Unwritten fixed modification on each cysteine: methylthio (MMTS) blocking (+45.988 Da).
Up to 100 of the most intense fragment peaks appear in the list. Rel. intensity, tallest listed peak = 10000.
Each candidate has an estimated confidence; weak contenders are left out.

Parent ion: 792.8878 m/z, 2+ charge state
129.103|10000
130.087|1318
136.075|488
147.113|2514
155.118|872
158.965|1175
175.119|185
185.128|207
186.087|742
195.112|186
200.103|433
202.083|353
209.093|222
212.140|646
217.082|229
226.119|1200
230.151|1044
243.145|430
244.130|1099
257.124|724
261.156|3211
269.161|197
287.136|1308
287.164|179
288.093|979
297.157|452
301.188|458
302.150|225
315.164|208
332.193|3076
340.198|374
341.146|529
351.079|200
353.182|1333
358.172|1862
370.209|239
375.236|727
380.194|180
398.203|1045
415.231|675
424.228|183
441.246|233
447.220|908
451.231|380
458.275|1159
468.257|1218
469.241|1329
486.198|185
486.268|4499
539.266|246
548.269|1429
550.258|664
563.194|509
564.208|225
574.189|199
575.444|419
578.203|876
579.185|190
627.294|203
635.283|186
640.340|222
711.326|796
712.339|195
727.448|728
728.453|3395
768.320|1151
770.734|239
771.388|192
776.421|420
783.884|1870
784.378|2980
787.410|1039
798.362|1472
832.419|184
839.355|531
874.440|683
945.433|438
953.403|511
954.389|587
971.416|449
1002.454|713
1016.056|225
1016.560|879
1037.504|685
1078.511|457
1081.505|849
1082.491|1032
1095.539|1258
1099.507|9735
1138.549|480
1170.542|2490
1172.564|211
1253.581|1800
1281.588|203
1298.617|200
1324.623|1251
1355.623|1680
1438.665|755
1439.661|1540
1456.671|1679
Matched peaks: y1 +K 147.113, y2 +N 261.156, y3 +A 332.193, y4 +D 447.220, y5 +T 548.269, y6 +Y 711.326, y7 +S 798.362, y8 +F 945.433, y9 +G 1002.454, y10 +P 1099.507, y10++ 550.258, y11 +A 1170.542, y13 +GQ 1355.623, y14 +T 1456.671, b2 +KT 230.151, b4 +GQ 415.231, b5 +A 486.268, b7 +PG 640.340, b8 +F 787.410, b9 +S 874.440, b10 +Y 1037.504, b11 +T 1138.549, b12 +D 1253.581, b12++ 627.294, b13 +A 1324.623, b14 +N 1438.665, y1-H2O 129.103, y1-NH3 130.087, y2-H2O 243.145, y2-NH3 244.130, y3-NH3 315.164, y10-H2O 1081.505, y12-NH3 1281.588, b2-H2O 212.140, b3-H2O 269.161, b4-NH3 398.203, b5-H2O 468.257, b5-NH3 469.241, a5 458.275, precursor-H2O++ 783.884, precursor-NH3++ 784.378, internal-GQ 186.087, internal-QA 200.103, internal-TD 217.082, internal-APG 226.119, internal-GQA 257.124, internal-TGQ 287.136, internal-QAP 297.157, internal-PGF 302.150, internal-TGQA 358.172, imm(Y) 136.075
Suggested sequence: KTGQAPGFSYTDANK - high
Modifications: none
Molecular formula: C69H105N19O24
Calculated mass: 1583.7580 Da
Intensity explained: 74%
Backbone bonds with an ion: 13 of 14
Protein: Cytochrome c (CYCS, P62894)
Residues: 40-54
Species: Bos taurus
Observed mass: 1583.761 Da
Order taken from the database: G3-Q4

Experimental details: Derived from Homo sapiens. Enzyme used for proteolysis: trypsin. Measured on Q Exactive (HCD).